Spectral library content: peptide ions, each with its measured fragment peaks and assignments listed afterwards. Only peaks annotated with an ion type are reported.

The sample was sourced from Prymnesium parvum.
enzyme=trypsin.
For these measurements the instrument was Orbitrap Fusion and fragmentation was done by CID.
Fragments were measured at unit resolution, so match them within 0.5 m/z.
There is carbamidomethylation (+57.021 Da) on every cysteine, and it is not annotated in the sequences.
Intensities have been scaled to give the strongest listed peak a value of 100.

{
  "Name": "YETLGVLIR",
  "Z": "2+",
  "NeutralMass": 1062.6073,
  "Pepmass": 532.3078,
  "peaks": [[776.51, 9, "b_7"], [772.52, 40, "y_7 M+1"], [771.52, 92, "y_7"], [670.49, 18, "y_6"], [663.36, 19, "b_6"], [645.31, 6, "b_6-H2O"], [564.22, 7, "b_5"], [558.39, 19, "y_5 M+1"], [557.48, 69, "y_5"], [523.29, 100, "p-H2O++"], [507.24, 19, "b_4"], [500.33, 12, "y_4"], [490.22, 7, "b_4-H2O M+1"], [489.21, 17, "b_4-H2O"], [401.33, 44, "y_3"], [394.16, 21, "b_3"], [386.28, 4, "y_7++"], [377.24, 12, "y_7-H2O++ or b_3-NH3"], [293.10, 68, "b_2"], [288.30, 17, "y_2"], [265.11, 34, "a_2"], [175.12, 10, "y_1"]]
}
Est. probability: 99%

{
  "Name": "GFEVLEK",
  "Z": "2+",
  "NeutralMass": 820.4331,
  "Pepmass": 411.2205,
  "peaks": [[675.37, 7, "b_6"], [618.39, 45, "y_5 M+1"], [617.42, 100, "y_5"], [599.41, 3, "y_5-H2O"], [546.25, 5, "b_5"], [489.35, 9, "y_4 M+1"], [488.34, 27, "y_4"], [434.35, 1, "b_4 M+1"], [433.18, 7, "b_4"], [402.23, 36, "p-H2O++"], [390.34, 3, "y_3 M+1"], [389.27, 18, "y_3"], [334.16, 14, "b_3"], [276.18, 10, "y_2"], [258.16, 3, "y_2-H2O"], [205.07, 54, "b_2"], [177.12, 68, "a_2"], [147.14, 7, "y_1"], [120.13, 13, "imm(F)"]]
}
Est. probability: 99%